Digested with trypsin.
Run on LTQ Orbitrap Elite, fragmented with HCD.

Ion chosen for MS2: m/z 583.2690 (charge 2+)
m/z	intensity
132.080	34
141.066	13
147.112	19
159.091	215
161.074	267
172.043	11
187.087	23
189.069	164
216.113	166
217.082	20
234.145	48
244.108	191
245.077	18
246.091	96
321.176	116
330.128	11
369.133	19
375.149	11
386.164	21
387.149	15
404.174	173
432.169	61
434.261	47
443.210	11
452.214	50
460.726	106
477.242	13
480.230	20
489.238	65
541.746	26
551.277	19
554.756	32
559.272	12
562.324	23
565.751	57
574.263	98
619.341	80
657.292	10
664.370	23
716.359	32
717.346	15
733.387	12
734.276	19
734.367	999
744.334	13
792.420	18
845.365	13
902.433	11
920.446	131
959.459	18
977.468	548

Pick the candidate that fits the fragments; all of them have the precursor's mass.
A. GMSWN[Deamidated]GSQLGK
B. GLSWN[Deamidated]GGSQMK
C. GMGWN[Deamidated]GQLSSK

Answer: C
A count of matched b and y ions gives 5 for A, 2 for B and 16 for C.

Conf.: 99%
Annotation:
ion	m/z
y(1)	147.112
immonium W	159.091
a(2)	161.074
b(2)	189.069
int GW-CO	216.113
y(2)	234.145
int GW	244.108
b(3)	246.091
y(3)	321.176
int MGW	375.149
a(4)	404.174
b(4)	432.169
y(4)	434.261
y(8)-NH3^2+	452.214
y(8)^2+	460.726
y(9)-H2O^2+	480.230
y(9)^2+	489.238
y(10)^2+	554.756
y(5)	562.324
prec-H2O^2+	574.263
y(6)	619.341
y(7)-H2O	716.359
y(7)-NH3	717.346
y(7)	734.367
b(8)	845.365
y(8)-H2O	902.433
y(8)	920.446
y(9)-H2O	959.459
y(9)	977.468